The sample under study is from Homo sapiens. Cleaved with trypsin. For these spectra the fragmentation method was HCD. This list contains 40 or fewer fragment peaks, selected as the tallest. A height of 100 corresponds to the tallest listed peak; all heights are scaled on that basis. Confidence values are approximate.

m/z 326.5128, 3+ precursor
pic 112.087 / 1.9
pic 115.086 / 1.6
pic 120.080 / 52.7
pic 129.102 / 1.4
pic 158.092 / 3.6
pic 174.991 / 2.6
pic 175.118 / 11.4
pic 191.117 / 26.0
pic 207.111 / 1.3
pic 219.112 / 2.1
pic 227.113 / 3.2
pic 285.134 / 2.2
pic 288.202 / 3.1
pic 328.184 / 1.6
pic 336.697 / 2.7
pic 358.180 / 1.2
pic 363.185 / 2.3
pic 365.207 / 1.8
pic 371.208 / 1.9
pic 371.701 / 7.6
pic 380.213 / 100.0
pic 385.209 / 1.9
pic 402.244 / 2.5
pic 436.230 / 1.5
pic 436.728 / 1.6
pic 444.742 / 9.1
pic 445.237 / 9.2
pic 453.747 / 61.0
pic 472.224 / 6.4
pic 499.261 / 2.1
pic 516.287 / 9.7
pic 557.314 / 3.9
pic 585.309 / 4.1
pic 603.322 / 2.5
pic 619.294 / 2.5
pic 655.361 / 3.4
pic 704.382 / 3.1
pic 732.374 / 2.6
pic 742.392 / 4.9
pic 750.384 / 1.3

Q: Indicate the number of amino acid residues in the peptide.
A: Residue count: 8.

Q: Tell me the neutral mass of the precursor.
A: By the relation M = (m/z − 1.00728) × 3, M is 976.517 Da.

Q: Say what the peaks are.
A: 175.118 [y1], 288.202 [y2], 402.244 [y3], 516.287 [y4], 336.697 [y5(2+)], 380.213 [y6(2+)], 453.747 [y7(2+)], 219.112 [b2], 158.092 [y1-NH3], 499.261 [y4-NH3], 655.361 [y5-NH3], 328.184 [y5-NH3(2+)], 742.392 [y6-NH3], 371.208 [y6-H2O(2+)], 371.701 [y6-NH3(2+)], 444.742 [y7-H2O(2+)], 445.237 [y7-NH3(2+)], 191.117 [a2], 358.180 [int(SRN)], 472.224 [int(SRNN)], 112.087 [imm(R-NH3)], 120.080 [imm(F)]

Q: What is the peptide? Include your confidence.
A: AFSRNNLR (99%)

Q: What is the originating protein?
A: Dual specificity protein phosphatase 19 (DUSP19, Q8WTR2), residues 10 to 17.

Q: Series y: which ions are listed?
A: y1, y2, y3, y4, y5, y6 and y7.

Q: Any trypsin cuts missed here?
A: 1 found, after R4.

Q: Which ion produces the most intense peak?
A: m/z 380.213 is due to y6(2+), that is, the last 6 residues (SRNNLR), charge 2+.